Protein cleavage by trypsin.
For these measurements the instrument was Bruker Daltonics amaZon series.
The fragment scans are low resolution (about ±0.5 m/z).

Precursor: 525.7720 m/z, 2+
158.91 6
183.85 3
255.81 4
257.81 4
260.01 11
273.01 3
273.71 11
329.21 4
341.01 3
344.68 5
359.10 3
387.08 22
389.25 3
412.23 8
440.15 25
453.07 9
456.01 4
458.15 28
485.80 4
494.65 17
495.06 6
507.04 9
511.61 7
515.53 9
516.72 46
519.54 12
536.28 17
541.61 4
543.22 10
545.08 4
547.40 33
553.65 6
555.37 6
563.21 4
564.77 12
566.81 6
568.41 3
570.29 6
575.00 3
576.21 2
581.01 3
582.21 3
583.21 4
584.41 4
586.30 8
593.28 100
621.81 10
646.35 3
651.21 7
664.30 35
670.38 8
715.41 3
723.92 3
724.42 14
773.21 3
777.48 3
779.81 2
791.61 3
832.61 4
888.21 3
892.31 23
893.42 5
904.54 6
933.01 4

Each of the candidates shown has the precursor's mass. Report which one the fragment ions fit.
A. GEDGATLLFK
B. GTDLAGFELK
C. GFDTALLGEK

Answer: B (GTDLAGFELK). Count the b and y ions that match: 3 for A, 14 for B and 1 for C.

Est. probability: 99%
Ions assigned: 260.01 [y2 +LK], 536.28 [y4 +FE], 593.28 [y5 +G], 664.30 [y6 +A], 777.48 [y7 +L], 892.31 [y8 +D], 158.91 [b2 +GT], 387.08 [b4 +DL], 458.15 [b5 +A], 646.35 [y6-H2O], 440.15 [b5-H2O], 773.21 [b8-H2O], 359.10 [a4], 516.72 [p-H2O++], 893.42 [y8 isotope]